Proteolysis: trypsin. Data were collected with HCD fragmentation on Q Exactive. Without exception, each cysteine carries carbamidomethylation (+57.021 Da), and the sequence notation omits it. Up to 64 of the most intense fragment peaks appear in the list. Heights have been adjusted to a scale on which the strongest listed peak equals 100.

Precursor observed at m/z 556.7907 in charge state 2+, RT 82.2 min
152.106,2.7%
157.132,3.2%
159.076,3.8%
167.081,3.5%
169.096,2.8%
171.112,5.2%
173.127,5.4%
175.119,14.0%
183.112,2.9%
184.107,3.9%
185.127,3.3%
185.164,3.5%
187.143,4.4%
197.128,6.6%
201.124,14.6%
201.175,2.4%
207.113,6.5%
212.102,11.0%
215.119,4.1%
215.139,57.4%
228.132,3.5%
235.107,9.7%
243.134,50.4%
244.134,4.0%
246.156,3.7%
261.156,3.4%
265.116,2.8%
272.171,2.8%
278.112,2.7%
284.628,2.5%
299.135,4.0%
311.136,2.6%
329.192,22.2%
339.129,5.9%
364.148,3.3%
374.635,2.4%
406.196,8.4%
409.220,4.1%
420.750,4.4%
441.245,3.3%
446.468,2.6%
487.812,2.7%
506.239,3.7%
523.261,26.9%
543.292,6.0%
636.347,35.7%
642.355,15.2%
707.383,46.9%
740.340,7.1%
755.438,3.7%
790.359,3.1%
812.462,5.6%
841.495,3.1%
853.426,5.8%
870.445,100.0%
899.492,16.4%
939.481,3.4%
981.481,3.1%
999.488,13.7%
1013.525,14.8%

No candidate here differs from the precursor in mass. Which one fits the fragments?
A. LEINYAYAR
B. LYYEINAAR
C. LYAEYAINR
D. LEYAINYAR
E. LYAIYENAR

D, namely LEYAINYAR.

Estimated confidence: 0.99
Assignments: internal AI-CO = 157.132; y1 = 175.119; internal AI = 185.127; internal YA-CO = 207.113; a2 = 215.139; internal IN = 228.132; internal YA = 235.107; b2 = 243.134; y2 = 246.156; internal NY = 278.112; internal EYA = 364.148; b3 = 406.196; y3 = 409.220; y4-NH3 = 506.239; y4 = 523.261; y5 = 636.347; y6 = 707.383; y7-NH3 = 853.426; y7 = 870.445; y8-H2O = 981.481; y8 = 999.488